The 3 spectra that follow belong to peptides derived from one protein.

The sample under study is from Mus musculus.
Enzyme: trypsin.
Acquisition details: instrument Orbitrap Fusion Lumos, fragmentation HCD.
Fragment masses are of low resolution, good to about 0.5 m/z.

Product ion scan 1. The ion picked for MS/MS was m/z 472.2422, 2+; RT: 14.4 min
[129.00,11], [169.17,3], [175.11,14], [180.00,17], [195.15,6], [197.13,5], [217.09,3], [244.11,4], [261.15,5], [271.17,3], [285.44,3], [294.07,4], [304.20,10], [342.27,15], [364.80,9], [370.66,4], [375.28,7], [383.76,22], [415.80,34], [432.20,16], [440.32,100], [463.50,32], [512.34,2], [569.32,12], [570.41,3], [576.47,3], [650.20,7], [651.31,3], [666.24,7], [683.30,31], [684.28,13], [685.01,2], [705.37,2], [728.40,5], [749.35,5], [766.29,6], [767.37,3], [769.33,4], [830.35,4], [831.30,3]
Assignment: IM[Oxidation]NHKER
ID confidence: almost certain, 99%
Alternative assignments: none in contention
Explained peaks:
175.11,y1
304.20,y2
432.20,y3
569.32,y4
683.30,y5
342.27,y5(2+)
830.35,y6
415.80,y6(2+)
261.15,b2
375.28,b3
512.34,b4
769.33,b6
666.24,y5-NH3
244.11,b2-NH3
463.50,precursor-H2O(2+)
570.41,y4 13C
684.28,y5 13C

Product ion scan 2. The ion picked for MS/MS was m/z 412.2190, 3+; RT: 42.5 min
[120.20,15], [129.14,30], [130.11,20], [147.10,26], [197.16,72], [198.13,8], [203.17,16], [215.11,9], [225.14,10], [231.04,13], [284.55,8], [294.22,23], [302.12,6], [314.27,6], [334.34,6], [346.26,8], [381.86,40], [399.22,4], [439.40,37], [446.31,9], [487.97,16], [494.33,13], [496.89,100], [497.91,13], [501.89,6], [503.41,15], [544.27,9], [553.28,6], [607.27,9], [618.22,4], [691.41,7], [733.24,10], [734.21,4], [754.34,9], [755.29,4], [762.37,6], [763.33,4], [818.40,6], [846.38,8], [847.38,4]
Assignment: ELDDAFRQIK
ID confidence: almost certain, 99%
Alternative assignments: none in contention
Explained peaks:
147.10,y1
762.37,y6
381.86,y6(2+)
439.40,y7(2+)
496.89,y8(2+)
553.28,y9(2+)
129.14,y1-H2O
225.14,b2-H2O
215.11,a2
346.26,y5(2+) or b6(2+)
487.97,y8-H2O(2+) or b8(2+)
544.27,y4 or b5
120.20,F immonium
763.33,y6 13C

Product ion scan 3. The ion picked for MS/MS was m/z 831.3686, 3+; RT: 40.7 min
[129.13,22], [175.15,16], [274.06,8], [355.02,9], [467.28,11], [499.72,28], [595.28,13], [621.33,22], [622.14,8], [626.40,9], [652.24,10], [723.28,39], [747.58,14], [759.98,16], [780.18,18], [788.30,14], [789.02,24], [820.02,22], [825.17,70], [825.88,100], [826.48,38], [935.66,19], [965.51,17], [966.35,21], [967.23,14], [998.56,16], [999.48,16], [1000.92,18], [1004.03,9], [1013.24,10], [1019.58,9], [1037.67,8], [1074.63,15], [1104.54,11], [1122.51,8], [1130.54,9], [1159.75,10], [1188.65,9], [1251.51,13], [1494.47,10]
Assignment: ESQSEREEFENEFKQQYER
ID confidence: almost certain, 99%
Alternative assignments: none in contention
Explained peaks:
175.15,y1
467.28,y3
595.28,y4
723.28,y5
998.56,y7
499.72,y7(2+)
621.33,y9(2+)
966.35,y14(2+)
1074.63,y16(2+)
1122.51,b9
1251.51,b10
626.40,b10(2+)
1494.47,b12
1013.24,b16(2+)
1159.75,b18(2+)
1104.54,b9-H2O
825.17,precursor-H2O(3+)

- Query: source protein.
  Serine/threonine-protein kinase MRCK alpha (Cdc42bpa, Q3UU96).